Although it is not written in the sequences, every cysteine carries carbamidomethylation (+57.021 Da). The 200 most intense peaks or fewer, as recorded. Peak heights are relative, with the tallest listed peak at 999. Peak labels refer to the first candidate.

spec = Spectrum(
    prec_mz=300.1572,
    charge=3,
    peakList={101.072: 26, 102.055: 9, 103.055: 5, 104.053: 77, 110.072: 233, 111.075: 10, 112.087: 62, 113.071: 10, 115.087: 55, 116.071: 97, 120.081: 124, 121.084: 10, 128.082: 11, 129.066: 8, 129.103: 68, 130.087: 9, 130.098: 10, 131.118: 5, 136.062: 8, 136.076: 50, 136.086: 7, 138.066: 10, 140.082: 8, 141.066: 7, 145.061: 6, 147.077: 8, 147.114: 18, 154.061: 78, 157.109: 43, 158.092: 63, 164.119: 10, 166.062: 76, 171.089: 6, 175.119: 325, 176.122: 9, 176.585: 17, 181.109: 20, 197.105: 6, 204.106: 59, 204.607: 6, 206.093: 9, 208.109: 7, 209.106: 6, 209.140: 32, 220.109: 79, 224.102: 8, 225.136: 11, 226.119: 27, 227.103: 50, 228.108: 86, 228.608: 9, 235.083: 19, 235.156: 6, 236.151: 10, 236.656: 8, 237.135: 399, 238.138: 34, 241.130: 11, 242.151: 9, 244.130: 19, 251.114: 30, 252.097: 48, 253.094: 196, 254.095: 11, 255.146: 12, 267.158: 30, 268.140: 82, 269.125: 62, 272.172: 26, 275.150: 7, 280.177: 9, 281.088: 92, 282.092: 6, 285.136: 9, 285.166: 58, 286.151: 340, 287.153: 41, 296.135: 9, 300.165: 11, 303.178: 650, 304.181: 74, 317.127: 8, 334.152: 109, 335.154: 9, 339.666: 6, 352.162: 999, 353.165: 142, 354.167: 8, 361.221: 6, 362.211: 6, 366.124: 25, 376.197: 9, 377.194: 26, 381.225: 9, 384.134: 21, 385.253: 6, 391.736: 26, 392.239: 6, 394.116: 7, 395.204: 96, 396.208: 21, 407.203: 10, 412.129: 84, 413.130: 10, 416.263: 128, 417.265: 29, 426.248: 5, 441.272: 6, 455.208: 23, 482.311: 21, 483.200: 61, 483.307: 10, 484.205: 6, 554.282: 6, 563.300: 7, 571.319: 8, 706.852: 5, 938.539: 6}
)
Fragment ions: imm Q = 101.072; imm M = 104.053; imm H = 110.072; imm H M+1 = 111.075; imm R-NH3 = 112.087; y1-H2O = 157.109; y1-NH3 = 158.092; y1 = 175.119; y1 M+1 = 176.122; b3^2+ = 176.585; a2 = 209.140; b2 = 237.135; b2 M+1 = 238.138; internal IQ = 242.151; internal HD = 253.094; internal HD M+1 = 254.095; y2-H2O = 285.166; y2-NH3 = 286.151; y2-NH3 M+1 = 287.153; y2 = 303.178; y2 M+1 = 304.181; b3-H2O = 334.152; b3-H2O M+1 = 335.154; b3 = 352.162; b3 M+1 = 353.165; b3 M+2 = 354.167; internal HDM = 384.134; y3 = 416.263; y3 M+1 = 417.265; a4 = 455.208; b4 = 483.200; b4 M+1 = 484.205
Shortlist:
1) VHDMIQR: 99%
Calculated monoisotopic mass: 897.4491 Da
Mass error: +0.8 ppm
Share of listed intensity explained: 68%
Source protein: ATP-dependent RNA helicase eIF4A (tif-1, Q7RV88)
Location: 153-159
Residues the ladder does not order: V1-H2

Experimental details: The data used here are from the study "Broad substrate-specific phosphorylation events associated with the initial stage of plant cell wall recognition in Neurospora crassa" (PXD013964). Sample origin: Neurospora crassa. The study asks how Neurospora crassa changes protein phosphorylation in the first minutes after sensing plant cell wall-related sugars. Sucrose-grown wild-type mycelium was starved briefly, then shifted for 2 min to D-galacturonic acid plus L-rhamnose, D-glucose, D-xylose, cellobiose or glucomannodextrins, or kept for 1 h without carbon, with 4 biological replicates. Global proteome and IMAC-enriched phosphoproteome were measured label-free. Sample details: strain: FGSC 2489; genotype: wild type; medium: Vogel's salts, pre-grown on 2% sucrose; treatment: D-xylose; dose: 2 mM; time: 2 minute. Digestion enzyme: trypsin. Measured on Q Exactive.